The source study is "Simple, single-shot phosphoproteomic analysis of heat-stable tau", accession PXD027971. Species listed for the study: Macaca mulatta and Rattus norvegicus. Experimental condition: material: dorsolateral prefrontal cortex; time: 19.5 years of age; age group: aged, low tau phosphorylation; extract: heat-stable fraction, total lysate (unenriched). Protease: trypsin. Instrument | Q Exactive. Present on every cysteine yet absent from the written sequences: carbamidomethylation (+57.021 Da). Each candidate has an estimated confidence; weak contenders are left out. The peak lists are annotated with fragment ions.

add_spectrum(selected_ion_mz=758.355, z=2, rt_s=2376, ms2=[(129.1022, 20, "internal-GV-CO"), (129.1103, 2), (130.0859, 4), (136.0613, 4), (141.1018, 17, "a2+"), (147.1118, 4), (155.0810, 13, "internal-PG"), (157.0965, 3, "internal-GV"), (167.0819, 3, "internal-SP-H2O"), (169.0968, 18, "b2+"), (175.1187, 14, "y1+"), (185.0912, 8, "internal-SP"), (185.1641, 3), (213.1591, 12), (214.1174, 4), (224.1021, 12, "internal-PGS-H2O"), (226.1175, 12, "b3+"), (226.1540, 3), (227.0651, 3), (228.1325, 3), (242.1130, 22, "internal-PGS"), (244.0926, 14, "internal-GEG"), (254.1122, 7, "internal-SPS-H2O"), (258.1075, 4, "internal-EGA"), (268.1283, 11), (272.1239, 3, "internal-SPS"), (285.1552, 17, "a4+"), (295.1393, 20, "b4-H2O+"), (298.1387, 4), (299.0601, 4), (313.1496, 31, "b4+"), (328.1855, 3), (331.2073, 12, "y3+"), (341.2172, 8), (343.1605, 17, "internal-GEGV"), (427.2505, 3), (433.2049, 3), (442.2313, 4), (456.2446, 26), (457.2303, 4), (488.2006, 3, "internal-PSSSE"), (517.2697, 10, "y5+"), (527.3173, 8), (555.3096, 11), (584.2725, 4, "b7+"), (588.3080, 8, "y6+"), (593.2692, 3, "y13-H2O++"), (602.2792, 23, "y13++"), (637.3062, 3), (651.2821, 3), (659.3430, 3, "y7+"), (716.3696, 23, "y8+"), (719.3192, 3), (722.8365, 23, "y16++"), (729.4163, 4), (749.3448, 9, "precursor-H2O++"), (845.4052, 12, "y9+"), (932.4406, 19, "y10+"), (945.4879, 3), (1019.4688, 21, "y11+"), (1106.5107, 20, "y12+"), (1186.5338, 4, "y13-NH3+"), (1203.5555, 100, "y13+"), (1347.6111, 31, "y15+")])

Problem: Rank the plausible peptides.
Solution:
#1 APGSPSSSEGAAGEGVR (prob. 99%)